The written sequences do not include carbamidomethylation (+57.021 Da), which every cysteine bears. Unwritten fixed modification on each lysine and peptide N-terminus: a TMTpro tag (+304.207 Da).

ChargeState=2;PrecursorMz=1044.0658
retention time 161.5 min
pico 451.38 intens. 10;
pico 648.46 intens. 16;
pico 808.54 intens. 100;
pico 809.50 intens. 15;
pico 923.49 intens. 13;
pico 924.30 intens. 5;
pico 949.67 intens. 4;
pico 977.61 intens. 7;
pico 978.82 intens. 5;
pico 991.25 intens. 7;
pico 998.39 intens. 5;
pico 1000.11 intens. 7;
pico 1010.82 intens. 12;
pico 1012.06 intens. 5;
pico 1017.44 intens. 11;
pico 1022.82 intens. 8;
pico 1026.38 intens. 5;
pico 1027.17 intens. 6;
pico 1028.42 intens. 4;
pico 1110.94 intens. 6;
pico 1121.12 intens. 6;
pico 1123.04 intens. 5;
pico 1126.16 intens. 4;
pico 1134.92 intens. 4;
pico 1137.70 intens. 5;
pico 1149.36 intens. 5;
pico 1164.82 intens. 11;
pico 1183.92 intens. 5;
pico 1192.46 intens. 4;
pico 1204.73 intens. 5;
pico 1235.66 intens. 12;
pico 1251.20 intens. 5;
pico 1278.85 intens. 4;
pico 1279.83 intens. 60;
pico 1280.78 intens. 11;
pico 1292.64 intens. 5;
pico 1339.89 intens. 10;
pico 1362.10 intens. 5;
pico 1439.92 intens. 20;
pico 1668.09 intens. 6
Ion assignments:
ion	m/z
y6	808.54
b8	1279.83
y11	1439.92
b3	648.46
y6 13C	809.50
b5 or y7	923.49
b8 13C	1280.78
y9 or b7	1164.82
y3	451.38
y13	1668.09
y10	1292.64
Putative peptide: DLDFQLQDPFLLYR
ID confidence: 99%
Modified residues: only the fixed ones; Formula: C92[13C]7H148N20[15N]2O27; Intensity explained: 60%; Cleavages seen: 5 of 13; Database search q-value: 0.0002; Source protein: mRNA-decapping enzyme 1B (DCP1B, Q8IZD4); Protein positions: 90-103; Species: Homo sapiens; Neutral mass: 2086.117 Da; Order taken from the database: L2-D3, Q5-D8, P9-L11, L12-R14

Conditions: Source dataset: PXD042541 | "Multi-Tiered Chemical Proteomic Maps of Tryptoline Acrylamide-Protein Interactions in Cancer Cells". Sample source (organism): Homo sapiens. Conditions of this sample: strain: Ramos; material: cells. Protease for the digest: trypsin. Fragment ions were generated by CID. Fragment masses are of low resolution, good to about 0.5 m/z.